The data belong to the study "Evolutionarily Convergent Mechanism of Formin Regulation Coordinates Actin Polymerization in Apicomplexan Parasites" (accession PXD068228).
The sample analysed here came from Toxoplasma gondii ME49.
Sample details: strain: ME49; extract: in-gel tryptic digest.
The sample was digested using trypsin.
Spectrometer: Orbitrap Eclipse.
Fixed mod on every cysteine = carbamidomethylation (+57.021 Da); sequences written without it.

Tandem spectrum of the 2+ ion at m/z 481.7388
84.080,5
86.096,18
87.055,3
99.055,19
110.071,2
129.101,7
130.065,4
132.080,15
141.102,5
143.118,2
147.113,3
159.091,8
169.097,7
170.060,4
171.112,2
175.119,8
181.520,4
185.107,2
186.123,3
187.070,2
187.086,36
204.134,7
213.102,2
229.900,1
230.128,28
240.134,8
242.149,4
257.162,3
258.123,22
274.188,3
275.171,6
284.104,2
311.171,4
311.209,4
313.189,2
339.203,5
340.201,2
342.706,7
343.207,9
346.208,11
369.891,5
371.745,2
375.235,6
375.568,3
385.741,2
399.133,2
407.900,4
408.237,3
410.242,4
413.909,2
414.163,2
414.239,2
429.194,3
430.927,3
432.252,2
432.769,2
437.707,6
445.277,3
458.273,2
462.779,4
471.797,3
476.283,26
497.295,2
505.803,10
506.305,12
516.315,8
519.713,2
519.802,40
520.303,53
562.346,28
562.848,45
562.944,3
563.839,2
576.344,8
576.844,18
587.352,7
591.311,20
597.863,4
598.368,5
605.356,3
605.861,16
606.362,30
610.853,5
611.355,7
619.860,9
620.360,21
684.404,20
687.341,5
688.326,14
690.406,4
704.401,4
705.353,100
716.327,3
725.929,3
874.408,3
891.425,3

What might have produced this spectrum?
AWNDTTVR
Confidence in the match: 0.99

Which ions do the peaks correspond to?
  87.055 Imm-N
  159.091 Imm-W
  175.119 y1
  230.128 a2
  257.162 y2-NH3
  258.123 b2
  274.188 y2
  375.235 y3
  437.707 y7-NH3(2+)
  458.273 y4-H2O
  476.283 y4
  591.311 y5
  687.341 y6-H2O
  688.326 y6-NH3
  705.353 y6
  874.408 y7-NH3
  891.425 y7